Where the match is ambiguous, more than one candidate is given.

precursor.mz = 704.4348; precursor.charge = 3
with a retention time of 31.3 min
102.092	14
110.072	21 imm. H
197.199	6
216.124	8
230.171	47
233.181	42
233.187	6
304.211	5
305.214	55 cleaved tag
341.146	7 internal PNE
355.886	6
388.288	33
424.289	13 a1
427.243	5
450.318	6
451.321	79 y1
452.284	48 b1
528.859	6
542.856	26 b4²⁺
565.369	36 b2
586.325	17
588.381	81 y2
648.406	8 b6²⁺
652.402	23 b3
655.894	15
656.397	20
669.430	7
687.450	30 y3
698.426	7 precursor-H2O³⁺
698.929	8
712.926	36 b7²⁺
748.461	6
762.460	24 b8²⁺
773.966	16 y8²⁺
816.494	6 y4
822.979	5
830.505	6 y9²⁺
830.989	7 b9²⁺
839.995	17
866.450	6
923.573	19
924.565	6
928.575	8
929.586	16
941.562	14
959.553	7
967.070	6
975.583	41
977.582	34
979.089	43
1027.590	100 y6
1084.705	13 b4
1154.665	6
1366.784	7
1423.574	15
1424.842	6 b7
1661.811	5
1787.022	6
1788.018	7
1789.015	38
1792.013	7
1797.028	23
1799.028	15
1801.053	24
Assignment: [+304.2071]-FISK[+304.2071]PNEVHK[+304.2071]
Match confidence: very high
Lower-ranked matches: n/a
PTMs: a TMTpro tag on the N-terminus, a TMTpro tag on K4 and a TMTpro tag on K10
Precursor mass error: +5.0 ppm
Protein match: Immunoglobulin heavy constant mu (Ighm, P01872)
Protein's organism: Mus musculus
Precursor neutral mass: 2110.283 Da
Order not fixed by the main ion series: P5-N6

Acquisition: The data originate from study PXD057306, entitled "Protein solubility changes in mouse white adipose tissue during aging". Organism: Mus musculus. The sample: run type: fraction series; material: white adipose tissue; fraction: basic pH reverse phase fraction 40. Proteins were cut into peptides with trypsin. Measured on Q Exactive HF (HCD).